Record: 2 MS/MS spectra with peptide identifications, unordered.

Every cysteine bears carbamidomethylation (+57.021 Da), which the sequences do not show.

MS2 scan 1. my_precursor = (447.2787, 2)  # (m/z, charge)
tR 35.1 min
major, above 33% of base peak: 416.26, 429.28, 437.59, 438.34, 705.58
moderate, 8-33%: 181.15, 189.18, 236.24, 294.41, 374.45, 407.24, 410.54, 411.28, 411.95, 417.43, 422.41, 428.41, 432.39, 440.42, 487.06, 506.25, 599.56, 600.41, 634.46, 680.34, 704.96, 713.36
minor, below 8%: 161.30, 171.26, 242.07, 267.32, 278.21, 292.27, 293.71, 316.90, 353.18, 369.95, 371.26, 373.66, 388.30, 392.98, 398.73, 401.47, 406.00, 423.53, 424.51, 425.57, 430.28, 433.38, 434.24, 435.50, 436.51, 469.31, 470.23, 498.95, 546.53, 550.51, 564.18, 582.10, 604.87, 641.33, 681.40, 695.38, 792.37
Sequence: TSAQVLIR[+6.0201], 99%
Precursor error: -1.0 ppm; Explained intensity: 40%; Protein match: Aldose reductase-related protein 2 (Akr1b8, P45377); Order taken from the database: T1-S2
What each peak is:
438.34 precursor-H2O++
705.58 y6
506.25 y4
407.24 y3
634.46 y5
294.41 y2
600.41 b6
713.36 b7
487.06 b5
181.15 y1
189.18 b2
388.30 b4
242.07 b3-H2O
469.31 b5-H2O
695.38 b7-H2O
371.26 b4-NH3

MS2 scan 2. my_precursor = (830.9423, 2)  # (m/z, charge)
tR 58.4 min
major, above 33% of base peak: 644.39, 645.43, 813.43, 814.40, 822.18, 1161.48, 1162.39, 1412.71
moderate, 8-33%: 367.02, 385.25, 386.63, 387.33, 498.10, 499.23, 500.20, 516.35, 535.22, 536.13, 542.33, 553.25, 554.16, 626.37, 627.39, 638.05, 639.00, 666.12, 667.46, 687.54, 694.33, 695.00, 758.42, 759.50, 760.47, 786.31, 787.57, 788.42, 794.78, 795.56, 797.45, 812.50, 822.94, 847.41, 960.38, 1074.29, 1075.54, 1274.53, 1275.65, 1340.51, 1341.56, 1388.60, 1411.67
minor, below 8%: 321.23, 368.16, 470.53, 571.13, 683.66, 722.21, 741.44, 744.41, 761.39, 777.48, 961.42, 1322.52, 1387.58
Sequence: CILLSNLSNTSHAPK[+6.0201], 99%
Precursor error: -0.6 ppm; Explained intensity: 29%; Protein match: Fatty acid synthase (Fasn, P19096); Order taken from the database: C1-I2, S8-H12, P14-K15
What each peak is:
1161.48 y11
1162.39 y11 M+1
822.18 precursor-H2O++
1411.67 b13
1274.53 y12
694.33 y13++
1074.29 y10
960.38 y9
1341.56 b12 M+1
1340.51 b12
387.33 b3
847.41 y8
797.45 b7-NH3
638.05 y12++
321.23 y3
1387.58 y13
1322.52 b12-H2O
961.42 y9 M+1

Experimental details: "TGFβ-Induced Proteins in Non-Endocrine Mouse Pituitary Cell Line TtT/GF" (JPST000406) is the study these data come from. The sample is from Mus musculus. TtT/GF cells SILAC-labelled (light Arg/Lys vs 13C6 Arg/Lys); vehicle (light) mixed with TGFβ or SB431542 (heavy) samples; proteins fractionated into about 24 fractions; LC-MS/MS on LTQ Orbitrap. Enzyme: trypsin. Acquisition instrument: LTQ Orbitrap. The fragment scans are low resolution (about ±0.5 m/z).